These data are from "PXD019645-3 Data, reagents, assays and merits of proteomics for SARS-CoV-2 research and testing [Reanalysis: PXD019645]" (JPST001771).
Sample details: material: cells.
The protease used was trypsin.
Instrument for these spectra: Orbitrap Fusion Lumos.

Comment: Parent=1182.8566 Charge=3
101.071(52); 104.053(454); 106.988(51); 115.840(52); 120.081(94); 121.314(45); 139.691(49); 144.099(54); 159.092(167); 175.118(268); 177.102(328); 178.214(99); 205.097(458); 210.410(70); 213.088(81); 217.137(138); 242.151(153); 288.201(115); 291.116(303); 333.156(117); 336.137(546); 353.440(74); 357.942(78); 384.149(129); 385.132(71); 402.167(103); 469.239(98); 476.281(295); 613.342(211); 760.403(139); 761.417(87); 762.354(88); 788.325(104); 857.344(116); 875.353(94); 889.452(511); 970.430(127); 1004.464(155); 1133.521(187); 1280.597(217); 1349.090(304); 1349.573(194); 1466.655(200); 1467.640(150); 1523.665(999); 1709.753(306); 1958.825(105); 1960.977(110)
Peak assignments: y13 (1523.665), b3 (336.137), y7 (889.452), b2 (205.097), imm(M) (104.053), a2 (177.102), y14 (1709.753), y25²⁺ (1349.090), y4 (476.281), y1 (175.118), y10 (1280.597), y5 (613.342), y12 (1466.655), y9 (1133.521), imm(W) (159.092), y8 (1004.464), int(IQ) (242.151), y6 (760.403), y2 (288.201), imm(F) (120.081), int(DP) (213.088), imm(Q) (101.071)
Proposed peptides:
#1 GFMIQTGDPTGTGMGGESIWGGEFEDEFHSTLR (confidence 90%)
Modified residues: none
Precursor error: -0.7 ppm
Explained intensity: 70%
Backbone bonds with an ion: 15 of 32
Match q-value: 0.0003
Observed mass: 3545.548 Da
Order taken from the database: G1-F2, I4-D8, P9-I19, G22-E23, S30-T31